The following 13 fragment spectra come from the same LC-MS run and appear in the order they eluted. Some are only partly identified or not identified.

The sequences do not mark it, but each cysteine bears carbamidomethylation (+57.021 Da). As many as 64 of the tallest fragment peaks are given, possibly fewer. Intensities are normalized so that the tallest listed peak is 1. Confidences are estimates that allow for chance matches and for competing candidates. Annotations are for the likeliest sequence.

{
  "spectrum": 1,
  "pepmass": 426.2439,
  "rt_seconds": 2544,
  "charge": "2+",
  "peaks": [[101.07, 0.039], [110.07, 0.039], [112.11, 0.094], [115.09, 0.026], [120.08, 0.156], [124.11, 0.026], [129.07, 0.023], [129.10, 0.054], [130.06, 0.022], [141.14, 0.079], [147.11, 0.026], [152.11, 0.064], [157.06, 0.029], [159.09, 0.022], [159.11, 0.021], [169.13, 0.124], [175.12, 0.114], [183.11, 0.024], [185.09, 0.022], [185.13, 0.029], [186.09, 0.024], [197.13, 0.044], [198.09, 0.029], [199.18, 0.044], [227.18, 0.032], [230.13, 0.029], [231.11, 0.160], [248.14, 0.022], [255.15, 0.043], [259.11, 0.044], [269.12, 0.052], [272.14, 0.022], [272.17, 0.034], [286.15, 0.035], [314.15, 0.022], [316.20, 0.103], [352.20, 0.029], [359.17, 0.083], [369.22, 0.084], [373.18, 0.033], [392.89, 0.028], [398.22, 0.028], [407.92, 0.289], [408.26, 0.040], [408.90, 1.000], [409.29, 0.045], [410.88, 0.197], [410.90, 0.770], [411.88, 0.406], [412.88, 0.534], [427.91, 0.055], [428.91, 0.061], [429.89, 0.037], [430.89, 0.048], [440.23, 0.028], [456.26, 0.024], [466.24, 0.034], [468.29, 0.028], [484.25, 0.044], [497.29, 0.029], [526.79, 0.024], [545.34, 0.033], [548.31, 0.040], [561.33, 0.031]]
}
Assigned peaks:
175.12 y(1) +R
272.17 y(2) +P
369.22 y(3) +P
497.29 y(4) +Q
255.15 y(2)-NH3
352.20 y(3)-NH3
466.24 b(4)-NH3
101.07 Imm-Q
Candidate sequences:
1) TPRQPPR (confidence 90%)
Formula: C36H62N14O10
Intensity explained: 7%
Residues whose order the peaks leave open: T1-R3

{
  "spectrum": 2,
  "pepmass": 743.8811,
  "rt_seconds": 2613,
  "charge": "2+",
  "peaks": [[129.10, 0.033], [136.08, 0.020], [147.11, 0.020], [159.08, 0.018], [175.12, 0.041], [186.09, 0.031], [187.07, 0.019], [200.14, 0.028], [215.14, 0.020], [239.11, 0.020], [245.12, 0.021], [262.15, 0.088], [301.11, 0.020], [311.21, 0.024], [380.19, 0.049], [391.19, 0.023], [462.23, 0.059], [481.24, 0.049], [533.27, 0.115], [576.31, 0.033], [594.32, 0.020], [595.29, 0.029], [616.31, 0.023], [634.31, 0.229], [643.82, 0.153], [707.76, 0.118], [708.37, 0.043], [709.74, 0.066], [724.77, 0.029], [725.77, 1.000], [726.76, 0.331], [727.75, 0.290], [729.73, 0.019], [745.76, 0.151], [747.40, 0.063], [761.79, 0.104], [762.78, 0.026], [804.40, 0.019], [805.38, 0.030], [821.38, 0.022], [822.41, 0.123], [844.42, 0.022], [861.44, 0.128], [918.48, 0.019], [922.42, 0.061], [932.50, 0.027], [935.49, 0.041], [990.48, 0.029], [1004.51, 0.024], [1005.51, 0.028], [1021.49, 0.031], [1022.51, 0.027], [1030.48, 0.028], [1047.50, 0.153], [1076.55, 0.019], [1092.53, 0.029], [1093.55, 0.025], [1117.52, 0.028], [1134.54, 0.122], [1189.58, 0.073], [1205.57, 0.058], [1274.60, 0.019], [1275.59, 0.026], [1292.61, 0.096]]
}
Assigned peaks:
175.12 y(1) +R
821.38 y(7)
922.42 y(8) +T
1021.49 y(9) +V
1092.53 y(10) +A
1189.58 y(11) +P
595.29 y(11)²⁺
643.82 y(12)²⁺ +P
Candidate sequences:
1) VTPPAVTGSPEFER (confidence 90%)
Formula: C66H103N17O22
Intensity explained: 9%
Residues whose order the peaks leave open: V1-T2, G8-E13

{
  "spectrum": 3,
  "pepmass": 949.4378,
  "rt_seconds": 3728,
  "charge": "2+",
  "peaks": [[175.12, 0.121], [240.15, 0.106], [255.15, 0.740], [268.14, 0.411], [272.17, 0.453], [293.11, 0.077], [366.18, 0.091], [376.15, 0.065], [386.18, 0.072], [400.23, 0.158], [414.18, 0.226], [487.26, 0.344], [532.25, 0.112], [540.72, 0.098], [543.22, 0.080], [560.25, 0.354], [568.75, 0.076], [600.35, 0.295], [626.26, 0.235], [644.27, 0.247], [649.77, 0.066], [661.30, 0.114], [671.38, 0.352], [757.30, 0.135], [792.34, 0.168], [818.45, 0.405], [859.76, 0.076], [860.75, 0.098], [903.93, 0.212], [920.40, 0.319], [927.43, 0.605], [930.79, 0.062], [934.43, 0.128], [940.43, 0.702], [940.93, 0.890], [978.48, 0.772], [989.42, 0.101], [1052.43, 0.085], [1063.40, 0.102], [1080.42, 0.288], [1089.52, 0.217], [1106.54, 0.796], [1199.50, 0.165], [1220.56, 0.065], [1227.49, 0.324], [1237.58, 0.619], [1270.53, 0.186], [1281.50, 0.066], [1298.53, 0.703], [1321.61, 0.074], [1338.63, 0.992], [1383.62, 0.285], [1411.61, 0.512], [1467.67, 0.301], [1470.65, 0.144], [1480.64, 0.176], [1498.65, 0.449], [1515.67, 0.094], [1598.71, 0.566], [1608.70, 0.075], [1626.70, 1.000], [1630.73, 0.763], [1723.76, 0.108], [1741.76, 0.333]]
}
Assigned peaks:
175.12 y(1) +R
272.17 y(2) +P
400.23 y(3) +Q
487.26 y(4) +S
600.35 y(5) +L
671.38 y(6) +A
818.45 y(7) +F
978.48 y(8) +C
1106.54 y(9) +Q
1237.58 y(10) +M
1338.63 y(11) +T
1467.67 y(12) +E
1630.73 y(13) +Y
268.14 b(2) +[Gln->pyro-Glu]-QR
560.25 b(4) +YE
661.30 b(5) +T
792.34 b(6) +M
920.40 b(7) +Q
1080.42 b(8) +C
540.72 b(8)²⁺
1227.49 b(9) +F
1298.53 b(10) +A
649.77 b(10)²⁺
1411.61 b(11) +L
1498.65 b(12) +S
1626.70 b(13) +Q
1723.76 b(14) +P
255.15 y(2)-NH3
1089.52 y(9)-NH3
1220.56 y(10)-NH3
1321.61 y(11)-NH3
414.18 b(3)-NH3
543.22 b(4)-NH3
644.27 b(5)-NH3
1063.40 b(8)-NH3
1281.50 b(10)-NH3
1480.64 b(12)-H2O
1608.70 b(13)-H2O
240.15 a(2)
532.25 a(4)
1052.43 a(8)
1199.50 a(9)
1270.53 a(10)
1383.62 a(11)
1470.65 a(12)
1598.71 a(13)
940.43 p-H2O²⁺
940.93 p-NH3²⁺
293.11 int(YE)
Candidate sequences:
1) [Gln->pyro-Glu]-QRYETMQCFALSQPR (confidence 99%)
Formula: C81H124N24O25S2
Intensity explained: 87%
Residues whose order the peaks leave open: Q1-R2

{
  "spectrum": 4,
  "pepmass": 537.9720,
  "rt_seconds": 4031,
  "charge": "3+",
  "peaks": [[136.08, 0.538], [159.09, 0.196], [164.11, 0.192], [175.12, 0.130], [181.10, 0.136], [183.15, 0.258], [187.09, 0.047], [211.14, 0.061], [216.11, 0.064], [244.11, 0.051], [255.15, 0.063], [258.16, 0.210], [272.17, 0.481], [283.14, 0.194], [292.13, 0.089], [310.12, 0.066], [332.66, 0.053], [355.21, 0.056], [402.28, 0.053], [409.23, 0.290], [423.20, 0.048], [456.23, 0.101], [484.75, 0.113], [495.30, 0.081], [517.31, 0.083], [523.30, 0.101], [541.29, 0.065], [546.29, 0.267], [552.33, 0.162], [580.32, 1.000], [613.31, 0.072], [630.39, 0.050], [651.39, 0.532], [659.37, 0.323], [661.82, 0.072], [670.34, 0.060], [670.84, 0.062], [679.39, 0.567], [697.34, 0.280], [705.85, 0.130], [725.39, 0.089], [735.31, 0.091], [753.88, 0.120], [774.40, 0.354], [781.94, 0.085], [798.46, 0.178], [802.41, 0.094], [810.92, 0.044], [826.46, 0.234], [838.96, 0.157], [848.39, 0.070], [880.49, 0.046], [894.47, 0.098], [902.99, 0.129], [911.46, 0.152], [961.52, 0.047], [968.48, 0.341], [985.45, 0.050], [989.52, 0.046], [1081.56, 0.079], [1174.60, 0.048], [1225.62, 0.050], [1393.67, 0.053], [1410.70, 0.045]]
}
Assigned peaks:
175.12 y(1) +R
272.17 y(2) +P
798.46 y(7)
961.52 y(8) +Y
651.39 b(5)
255.15 y(2)-NH3
283.14 a(2)
136.08 Imm-Y
Candidate sequences:
1) FYVKIYRAEGLPR (confidence 40%)

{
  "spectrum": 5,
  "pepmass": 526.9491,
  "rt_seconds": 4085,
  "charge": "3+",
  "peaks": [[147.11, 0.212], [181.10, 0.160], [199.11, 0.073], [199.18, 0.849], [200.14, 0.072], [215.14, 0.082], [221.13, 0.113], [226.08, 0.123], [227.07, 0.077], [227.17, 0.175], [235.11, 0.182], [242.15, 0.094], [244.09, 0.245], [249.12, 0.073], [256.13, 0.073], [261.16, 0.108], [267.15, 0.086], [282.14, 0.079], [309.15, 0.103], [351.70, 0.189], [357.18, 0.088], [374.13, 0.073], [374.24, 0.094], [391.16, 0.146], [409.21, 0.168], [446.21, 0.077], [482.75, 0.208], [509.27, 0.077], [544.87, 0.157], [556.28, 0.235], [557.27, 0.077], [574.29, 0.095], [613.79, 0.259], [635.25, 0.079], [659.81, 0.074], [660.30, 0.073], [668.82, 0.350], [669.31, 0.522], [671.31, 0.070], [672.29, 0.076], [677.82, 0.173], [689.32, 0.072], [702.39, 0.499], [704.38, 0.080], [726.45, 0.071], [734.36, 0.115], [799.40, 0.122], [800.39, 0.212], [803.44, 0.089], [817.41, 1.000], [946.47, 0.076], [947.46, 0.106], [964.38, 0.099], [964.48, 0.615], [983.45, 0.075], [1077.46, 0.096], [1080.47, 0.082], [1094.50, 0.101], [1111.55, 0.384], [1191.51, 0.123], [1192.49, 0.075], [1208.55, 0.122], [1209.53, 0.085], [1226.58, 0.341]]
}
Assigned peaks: nothing assigned
Candidate sequences: unidentified

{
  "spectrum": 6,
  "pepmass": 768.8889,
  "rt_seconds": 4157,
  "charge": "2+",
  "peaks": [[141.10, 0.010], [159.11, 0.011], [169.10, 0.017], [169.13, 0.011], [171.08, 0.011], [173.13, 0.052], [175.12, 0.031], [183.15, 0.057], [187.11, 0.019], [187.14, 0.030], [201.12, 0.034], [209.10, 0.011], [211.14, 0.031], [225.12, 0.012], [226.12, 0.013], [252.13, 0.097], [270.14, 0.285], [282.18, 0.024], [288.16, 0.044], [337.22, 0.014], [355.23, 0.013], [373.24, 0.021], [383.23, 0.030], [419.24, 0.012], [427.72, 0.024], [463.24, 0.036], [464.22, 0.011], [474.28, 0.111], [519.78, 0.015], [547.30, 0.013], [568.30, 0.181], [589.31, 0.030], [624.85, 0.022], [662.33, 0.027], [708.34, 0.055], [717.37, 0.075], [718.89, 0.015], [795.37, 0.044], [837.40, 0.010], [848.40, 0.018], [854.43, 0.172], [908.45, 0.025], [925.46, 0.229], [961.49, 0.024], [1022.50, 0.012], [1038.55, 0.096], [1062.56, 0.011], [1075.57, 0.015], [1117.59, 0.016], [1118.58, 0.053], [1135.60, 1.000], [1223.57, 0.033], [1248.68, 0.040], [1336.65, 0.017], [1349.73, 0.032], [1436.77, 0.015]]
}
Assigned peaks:
464.22 y(4)
708.34 y(6) +PF
795.37 y(7) +S
908.45 y(8) +L
1022.50 y(9) +N
1223.57 y(11) +SN
1336.65 y(12) +L
201.12 b(2) +TV
383.23 b(4)-H2O
173.13 a(2)
Candidate sequences:
1) TVLSNNLSPFAMDK (confidence 90%)
Formula: C67H109N17O22S
Intensity explained: 9%
Residues whose order the peaks leave open: T1-V2, S4-N5, P9-F10, A11-K14

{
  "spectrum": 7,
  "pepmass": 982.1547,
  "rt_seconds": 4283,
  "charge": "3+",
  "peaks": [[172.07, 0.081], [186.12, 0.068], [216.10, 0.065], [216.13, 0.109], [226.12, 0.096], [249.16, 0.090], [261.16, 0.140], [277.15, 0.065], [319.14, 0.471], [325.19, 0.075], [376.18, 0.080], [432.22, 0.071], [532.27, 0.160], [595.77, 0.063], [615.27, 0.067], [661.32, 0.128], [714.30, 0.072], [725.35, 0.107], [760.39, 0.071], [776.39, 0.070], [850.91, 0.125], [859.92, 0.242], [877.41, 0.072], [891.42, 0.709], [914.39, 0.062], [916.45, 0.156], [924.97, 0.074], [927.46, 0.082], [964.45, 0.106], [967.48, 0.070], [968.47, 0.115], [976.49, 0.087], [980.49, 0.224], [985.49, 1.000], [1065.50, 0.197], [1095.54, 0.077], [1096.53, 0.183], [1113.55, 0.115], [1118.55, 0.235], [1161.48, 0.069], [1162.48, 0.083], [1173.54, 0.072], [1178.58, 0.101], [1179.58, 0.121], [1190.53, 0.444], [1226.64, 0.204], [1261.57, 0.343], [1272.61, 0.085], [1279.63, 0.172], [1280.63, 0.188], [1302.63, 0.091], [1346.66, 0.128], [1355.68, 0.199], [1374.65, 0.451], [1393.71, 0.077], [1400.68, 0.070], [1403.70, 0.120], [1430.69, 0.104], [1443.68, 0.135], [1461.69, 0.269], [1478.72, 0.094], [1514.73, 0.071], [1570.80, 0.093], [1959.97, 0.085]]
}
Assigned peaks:
261.16 y(2) +NK
376.18 y(3) +D
532.27 y(5) +GV
661.32 y(6) +E
760.39 y(7) +V
985.49 y(9) +PQ
1113.55 y(10) +Q
1226.64 y(11) +L
1355.68 y(12) +E
1570.80 y(14) +SK
277.15 b(2) +YL
776.39 b(6)
891.42 b(7) +D
1190.53 b(10) +PSD
595.77 b(10)²⁺
1261.57 b(11) +A
1374.65 b(12) +L
1461.69 b(13) +S
859.92 b(15)²⁺ +KE
916.45 b(16)²⁺ +L
1959.97 b(17) +Q
980.49 b(17)²⁺
967.48 y(9)-H2O
968.47 y(9)-NH3
1095.54 y(10)-H2O
1096.53 y(10)-NH3
1443.68 b(13)-H2O
850.91 b(15)-H2O²⁺
249.16 a(2)
1346.66 a(12)
976.49 p-NH3³⁺
216.13 int(SK)
226.12 int(QP)
325.19 int(PQV)
Candidate sequences:
1) YLLDRDDPSDALSKELQPQVEGVDNK (confidence 99%)
Formula: C126H202N34O47
Intensity explained: 66%
Residues whose order the peaks leave open: Y1-L2, L3-D6, P8-D10, P18-Q19, G22-V23, N25-K26

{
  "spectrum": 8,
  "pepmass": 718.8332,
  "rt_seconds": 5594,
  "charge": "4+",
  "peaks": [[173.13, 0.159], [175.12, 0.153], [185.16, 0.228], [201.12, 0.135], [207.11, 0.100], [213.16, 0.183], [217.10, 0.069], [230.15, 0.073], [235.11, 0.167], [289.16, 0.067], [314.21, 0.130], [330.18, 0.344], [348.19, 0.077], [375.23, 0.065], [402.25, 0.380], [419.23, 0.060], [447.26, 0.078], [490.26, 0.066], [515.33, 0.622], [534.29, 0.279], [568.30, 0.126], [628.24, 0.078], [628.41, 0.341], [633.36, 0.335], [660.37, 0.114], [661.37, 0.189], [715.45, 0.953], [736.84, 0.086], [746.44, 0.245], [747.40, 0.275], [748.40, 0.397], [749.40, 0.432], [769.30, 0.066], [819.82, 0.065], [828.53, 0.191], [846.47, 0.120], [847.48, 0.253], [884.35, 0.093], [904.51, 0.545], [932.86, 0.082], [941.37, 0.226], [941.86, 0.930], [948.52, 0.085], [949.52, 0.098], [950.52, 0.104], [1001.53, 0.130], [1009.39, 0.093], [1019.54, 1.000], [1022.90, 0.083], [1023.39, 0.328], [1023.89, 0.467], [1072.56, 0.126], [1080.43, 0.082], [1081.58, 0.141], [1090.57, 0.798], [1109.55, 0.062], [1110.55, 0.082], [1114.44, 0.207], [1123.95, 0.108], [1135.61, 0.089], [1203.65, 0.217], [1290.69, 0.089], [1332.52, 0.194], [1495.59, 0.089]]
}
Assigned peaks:
175.12 y(1) +R
289.16 y(2) +N
402.25 y(3) +L
515.33 y(4) +I
628.41 y(5) +L
715.45 y(6) +S
828.53 y(7) +L
941.37 b(15)²⁺
1022.90 b(16)²⁺ +Y
932.86 b(15)-NH3²⁺
1114.44 b(18)-NH3²⁺
314.21 int(LSL)
Candidate sequences:
1) CCTKPESERMPCTEDYLSLILNR (confidence 90%)
Formula: C118H194N34O41S4
Intensity explained: 24%
Residues whose order the peaks leave open: C1-D15

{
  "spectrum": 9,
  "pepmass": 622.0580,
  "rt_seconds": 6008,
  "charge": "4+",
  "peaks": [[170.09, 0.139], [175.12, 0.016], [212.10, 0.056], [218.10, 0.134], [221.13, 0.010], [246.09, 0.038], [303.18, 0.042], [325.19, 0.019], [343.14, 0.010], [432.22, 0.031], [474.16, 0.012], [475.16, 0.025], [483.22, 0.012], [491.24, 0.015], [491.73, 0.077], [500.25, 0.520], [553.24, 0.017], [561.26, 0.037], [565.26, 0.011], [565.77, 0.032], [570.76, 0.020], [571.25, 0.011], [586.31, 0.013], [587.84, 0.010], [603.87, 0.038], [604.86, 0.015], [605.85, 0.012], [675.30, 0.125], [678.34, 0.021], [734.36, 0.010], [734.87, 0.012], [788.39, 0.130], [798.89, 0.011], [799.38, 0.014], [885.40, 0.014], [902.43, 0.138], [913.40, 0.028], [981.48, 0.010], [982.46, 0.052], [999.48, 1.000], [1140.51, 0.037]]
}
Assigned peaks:
175.12 y(1) +R
303.18 y(2) +Q
432.22 y(3) +E
561.26 y(4) +E
675.30 y(5) +N
788.39 y(6) +L
902.43 y(7) +N
999.48 y(8) +P
500.25 y(8)²⁺
571.25 b(5)
885.40 y(7)-NH3
981.48 y(8)-H2O
982.46 y(8)-NH3
491.24 y(8)-H2O²⁺
491.73 y(8)-NH3²⁺
553.24 b(5)-H2O
734.87 b(12)-H2O²⁺
212.10 int(PN)
325.19 int(LPN)
Candidate sequences:
1) EQQNAFYEILHLPNLNEEQR (confidence 90%)
Formula: C109H165N31O36
Intensity explained: 78%
Residues whose order the peaks leave open: E1-A5, F6-L12

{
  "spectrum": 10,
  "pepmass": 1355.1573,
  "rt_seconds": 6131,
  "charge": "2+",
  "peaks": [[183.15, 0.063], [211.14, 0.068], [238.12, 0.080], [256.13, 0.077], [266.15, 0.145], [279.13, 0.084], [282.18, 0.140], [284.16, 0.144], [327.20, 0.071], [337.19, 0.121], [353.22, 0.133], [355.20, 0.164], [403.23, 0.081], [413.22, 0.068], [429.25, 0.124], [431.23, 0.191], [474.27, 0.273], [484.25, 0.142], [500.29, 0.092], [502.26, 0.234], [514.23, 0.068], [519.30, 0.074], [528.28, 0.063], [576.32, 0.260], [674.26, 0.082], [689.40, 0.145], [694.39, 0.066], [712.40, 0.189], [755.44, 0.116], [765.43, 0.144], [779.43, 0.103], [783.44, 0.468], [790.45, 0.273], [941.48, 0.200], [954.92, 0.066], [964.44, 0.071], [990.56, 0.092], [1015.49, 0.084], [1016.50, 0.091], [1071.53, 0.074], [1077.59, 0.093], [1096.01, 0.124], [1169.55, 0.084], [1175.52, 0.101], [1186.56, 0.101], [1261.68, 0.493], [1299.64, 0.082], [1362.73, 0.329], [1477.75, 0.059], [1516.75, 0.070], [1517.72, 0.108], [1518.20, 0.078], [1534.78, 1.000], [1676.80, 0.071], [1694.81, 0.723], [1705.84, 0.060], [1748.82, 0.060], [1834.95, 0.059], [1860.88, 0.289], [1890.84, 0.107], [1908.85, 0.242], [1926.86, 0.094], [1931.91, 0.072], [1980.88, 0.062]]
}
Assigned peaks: nothing assigned
Candidate sequences: not identified

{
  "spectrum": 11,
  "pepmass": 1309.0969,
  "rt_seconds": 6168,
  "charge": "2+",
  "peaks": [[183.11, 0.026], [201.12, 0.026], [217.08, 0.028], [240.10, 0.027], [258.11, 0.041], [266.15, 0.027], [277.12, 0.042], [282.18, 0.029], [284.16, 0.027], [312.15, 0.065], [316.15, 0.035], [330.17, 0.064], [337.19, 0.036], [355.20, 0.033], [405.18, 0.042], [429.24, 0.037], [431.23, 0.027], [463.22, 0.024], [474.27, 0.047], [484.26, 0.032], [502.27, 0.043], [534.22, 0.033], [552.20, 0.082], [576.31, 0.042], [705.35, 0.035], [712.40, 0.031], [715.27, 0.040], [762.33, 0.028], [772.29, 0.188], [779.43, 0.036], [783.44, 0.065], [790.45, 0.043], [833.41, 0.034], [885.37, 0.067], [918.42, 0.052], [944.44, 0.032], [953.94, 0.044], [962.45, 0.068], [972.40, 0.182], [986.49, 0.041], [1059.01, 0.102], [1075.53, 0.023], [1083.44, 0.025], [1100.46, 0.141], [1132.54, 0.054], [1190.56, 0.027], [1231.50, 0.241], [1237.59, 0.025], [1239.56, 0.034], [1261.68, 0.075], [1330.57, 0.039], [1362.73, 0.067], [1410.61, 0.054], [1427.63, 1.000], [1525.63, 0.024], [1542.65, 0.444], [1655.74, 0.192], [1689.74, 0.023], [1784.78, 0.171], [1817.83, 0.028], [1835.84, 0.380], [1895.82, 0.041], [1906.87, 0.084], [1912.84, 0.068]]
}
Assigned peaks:
552.20 y(4)
715.27 y(5) +Y
772.29 y(6) +G
885.37 y(7) +L
972.40 y(8) +S
1100.46 y(9) +Q
1231.50 y(10) +M
1330.57 y(11) +V
1427.63 y(12) +P
1542.65 y(13) +D
1655.74 y(14) +I
1784.78 y(15) +E
1912.84 y(16) +Q
201.12 b(2) +LS
330.17 b(3) +E
429.24 b(4) +V
576.31 b(5) +F
705.35 b(6) +E
833.41 b(7) +Q
962.45 b(8) +E
1075.53 b(9) +I
1190.56 b(10) +D
1083.44 y(9)-NH3
1410.61 y(12)-NH3
1525.63 y(13)-NH3
1895.82 y(16)-NH3
183.11 b(2)-H2O
312.15 b(3)-H2O
944.44 b(8)-H2O
217.08 int(SE)
240.10 int(EQ-H2O)
258.11 int(EQ)
277.12 int(FE)
316.15 int(SEV)
405.18 int(FEQ)
463.22 int(SEVF)
534.22 int(FEQE)
Candidate sequences:
1) LSEVFEQEIDPVMQSLGYCCGR (confidence 99%)
Formula: C111H173N29O38S3
Intensity explained: 71%
Residues whose order the peaks leave open: L1-S2, C19-R22

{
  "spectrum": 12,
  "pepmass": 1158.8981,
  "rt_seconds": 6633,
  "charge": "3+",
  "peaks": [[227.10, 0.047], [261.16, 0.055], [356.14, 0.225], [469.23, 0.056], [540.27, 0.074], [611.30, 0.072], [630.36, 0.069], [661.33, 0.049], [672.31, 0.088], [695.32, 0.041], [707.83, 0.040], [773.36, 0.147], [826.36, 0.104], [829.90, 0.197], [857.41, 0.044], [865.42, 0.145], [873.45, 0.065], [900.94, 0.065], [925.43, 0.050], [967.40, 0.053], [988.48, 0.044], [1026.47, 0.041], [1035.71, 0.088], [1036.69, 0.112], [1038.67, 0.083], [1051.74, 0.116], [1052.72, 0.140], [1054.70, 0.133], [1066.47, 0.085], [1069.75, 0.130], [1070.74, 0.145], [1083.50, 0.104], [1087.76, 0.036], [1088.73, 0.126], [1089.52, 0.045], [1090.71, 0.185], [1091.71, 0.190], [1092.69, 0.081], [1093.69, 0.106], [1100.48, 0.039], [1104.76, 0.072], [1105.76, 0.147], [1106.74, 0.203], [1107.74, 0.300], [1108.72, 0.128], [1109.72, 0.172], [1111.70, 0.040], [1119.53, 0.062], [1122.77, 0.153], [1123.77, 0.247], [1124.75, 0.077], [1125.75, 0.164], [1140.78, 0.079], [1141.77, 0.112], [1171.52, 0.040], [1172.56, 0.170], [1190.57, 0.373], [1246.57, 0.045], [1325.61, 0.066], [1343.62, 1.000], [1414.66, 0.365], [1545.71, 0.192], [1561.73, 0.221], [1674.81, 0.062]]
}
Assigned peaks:
695.32 y(6)
826.36 y(7) +M
925.43 y(8) +V
1026.47 y(9) +T
1083.50 y(10) +G
1246.57 y(11) +Y
1343.62 y(12) +P
672.31 y(12)²⁺
1414.66 y(13) +A
707.83 y(13)²⁺
1561.73 y(14) +F
1674.81 y(15) +L
261.16 b(2) +IF
630.36 b(6)
873.45 b(9) +DGA
988.48 b(10) +D
1089.52 b(11) +T
1190.57 b(12) +T
1545.71 b(15) +PEE
1066.47 y(10)-NH3
1325.61 y(12)-H2O
1172.56 b(12)-H2O
227.10 int(PE)
356.14 int(PEE)
469.23 int(PEEL)
540.27 int(PEELA)
611.30 int(PEELAA)
Candidate sequences:
1) IFVGNVDGADTTPEELAALFAPYGTVMSCAVMK (confidence 99%)
Formula: C154H240N36O49S3
Intensity explained: 46%
Residues whose order the peaks leave open: I1-F2, V3-V6, D7-A9, P13-E15, L16-A18, S28-K33

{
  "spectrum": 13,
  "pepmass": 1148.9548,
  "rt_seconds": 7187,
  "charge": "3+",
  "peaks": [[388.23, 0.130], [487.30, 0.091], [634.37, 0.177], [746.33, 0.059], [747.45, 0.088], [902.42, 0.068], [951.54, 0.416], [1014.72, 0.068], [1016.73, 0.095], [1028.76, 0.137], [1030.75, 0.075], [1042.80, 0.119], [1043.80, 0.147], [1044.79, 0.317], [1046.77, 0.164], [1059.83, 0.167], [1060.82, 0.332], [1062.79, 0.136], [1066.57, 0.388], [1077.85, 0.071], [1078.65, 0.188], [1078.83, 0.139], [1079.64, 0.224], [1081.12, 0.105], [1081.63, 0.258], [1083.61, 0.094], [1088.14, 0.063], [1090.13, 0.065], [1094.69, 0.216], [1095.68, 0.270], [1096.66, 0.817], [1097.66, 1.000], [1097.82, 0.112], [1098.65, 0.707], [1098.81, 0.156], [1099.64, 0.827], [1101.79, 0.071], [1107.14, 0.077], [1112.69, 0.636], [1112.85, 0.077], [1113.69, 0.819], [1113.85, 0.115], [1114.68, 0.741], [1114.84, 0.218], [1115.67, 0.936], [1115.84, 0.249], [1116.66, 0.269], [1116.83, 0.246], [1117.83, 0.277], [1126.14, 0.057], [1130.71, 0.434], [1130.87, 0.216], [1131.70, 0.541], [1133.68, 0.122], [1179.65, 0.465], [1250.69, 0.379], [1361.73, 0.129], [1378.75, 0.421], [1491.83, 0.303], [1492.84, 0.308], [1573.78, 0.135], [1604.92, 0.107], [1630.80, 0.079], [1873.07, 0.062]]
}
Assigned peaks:
388.23 y(3) +VNR
487.30 y(4) +V
634.37 y(5) +F
747.45 y(6) +L
951.54 y(8) +GF
1066.57 y(9) +D
1179.65 y(10) +L
1250.69 y(11) +A
1378.75 y(12) +Q
1491.83 y(13) +L
1604.92 y(14) +L
746.33 b(8)
902.42 b(10) +GV
1573.78 b(16)
1630.80 b(17) +G
1361.73 y(12)-NH3
1492.84 y(13)+i
Candidate sequences:
1) ADVSSTGQGVIDKDSLGPLLLQALDGFLFVVNR (confidence 90%)
Formula: C154H250N40O49
Intensity explained: 22%
Residues whose order the peaks leave open: A1-Q8, G9-V10, I11-L16, P18-L19, G26-F27, V31-R33

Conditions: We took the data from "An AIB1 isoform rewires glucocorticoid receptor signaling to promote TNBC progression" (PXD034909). Taxon: Homo sapiens. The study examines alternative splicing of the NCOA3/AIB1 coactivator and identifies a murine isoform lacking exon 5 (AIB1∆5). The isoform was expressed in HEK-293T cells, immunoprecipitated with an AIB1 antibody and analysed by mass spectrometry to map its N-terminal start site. Enzymatic digestion was performed using trypsin. Data were collected with HCD fragmentation on Orbitrap Fusion Lumos.